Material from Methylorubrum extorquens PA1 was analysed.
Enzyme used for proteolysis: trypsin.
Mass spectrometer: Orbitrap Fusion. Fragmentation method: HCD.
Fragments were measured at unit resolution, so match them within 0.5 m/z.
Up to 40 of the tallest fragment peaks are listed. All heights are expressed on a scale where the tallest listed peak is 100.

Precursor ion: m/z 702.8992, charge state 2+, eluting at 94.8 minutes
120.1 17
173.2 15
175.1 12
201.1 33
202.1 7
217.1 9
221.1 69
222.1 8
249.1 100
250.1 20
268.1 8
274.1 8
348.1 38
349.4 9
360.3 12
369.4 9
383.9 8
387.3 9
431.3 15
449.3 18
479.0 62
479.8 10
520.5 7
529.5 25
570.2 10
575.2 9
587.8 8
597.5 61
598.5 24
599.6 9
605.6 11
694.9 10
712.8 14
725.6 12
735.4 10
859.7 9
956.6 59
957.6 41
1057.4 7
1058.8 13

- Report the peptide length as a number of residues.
  Number of residues: 12.

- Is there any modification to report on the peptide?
  No modification to report.

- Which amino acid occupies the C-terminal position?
  The residue is arginine (R).

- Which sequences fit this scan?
  TFVTPFDPLLVR (0.99)

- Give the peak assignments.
  120.1 (F immonium) | 175.1 (y1) | 221.1 (a2) | 249.1 (b2) | 274.1 (y2) | 348.1 (b3) | 369.4 (y3-H2O) | 387.3 (y3) | 431.3 (b4-H2O) | 449.3 (b4) | 479.0 (y8++) | 520.5 (y9-H2O++) | 529.5 (y9++) | 597.5 (y5) | 598.5 (y5 iso1) | 859.7 (y7) | 956.6 (y8) | 957.6 (y8 iso1) | 1057.4 (y9)

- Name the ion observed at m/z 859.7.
  m/z: 859.7 | Ion: y7 | Description: the last 7 residues (FDPLLVR), charge 1+

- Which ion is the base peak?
  m/z 249.1: b2, the first 2 residues (TF), charge 1+.

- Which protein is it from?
  Transcription-repair-coupling factor (mfd, A0AAX3WE50), residues 833 to 844.

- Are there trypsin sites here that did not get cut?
  None present.